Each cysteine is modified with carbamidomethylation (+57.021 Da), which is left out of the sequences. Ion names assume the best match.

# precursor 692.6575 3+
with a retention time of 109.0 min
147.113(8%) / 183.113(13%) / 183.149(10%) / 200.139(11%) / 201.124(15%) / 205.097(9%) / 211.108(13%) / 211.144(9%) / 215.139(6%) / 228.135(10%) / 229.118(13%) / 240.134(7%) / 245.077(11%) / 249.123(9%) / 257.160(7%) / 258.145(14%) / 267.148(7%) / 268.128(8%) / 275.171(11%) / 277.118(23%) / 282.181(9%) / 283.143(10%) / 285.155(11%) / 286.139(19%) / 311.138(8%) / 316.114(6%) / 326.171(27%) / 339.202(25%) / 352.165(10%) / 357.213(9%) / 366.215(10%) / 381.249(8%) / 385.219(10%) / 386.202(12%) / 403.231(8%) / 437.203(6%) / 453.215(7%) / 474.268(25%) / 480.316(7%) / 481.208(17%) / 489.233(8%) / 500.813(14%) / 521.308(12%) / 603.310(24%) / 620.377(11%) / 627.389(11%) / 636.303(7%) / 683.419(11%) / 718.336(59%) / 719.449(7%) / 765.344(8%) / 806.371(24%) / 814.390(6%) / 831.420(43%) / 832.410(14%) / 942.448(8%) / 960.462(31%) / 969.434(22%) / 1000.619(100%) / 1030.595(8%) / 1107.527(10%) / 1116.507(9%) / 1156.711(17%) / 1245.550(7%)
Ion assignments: 147.11: y1 | 275.17: y2 | 403.23: y3 | 474.27: y4 | 603.31: y5 | 718.34: y6 | 831.42: y7 | 960.46: y8 | 1107.53: y9 | 205.10: b2 | 352.17: b3 | 481.21: b4 | 806.37: b7 | 969.43: b8 | 1116.51: b9 | 1245.55: b10 | 257.16: y2-H2O | 258.15: y2-NH3 | 385.22: y3-H2O | 386.20: y3-NH3 | 814.39: y7-NH3 | 942.45: y8-H2O | 453.22: a4 | 316.11: int(DEA) | 326.17: int(PLD) | 489.23: int(PLDY) | 636.30: int(PLDYF) | 765.34: int(PLDYFE)
Top candidate: FGFEPLDYFELDEAQQK (0.99)
Modified residues: none | Chemical formula: C97H134N20O31 | Intensity explained: 47% | Source protein: LemA family protein (EHO51_13985, A0A3G8M7K7) | Location: 160-176 | Residues whose order the peaks leave open: F1-G2, P5-D7

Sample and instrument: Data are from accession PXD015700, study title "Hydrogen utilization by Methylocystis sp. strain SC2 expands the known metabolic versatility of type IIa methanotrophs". The biological source of the sample is Methylocystis hydrogenophila. The sample: strain: SC2; material: cells. Enzymatic digestion was performed using trypsin. Instrument used: Q Exactive.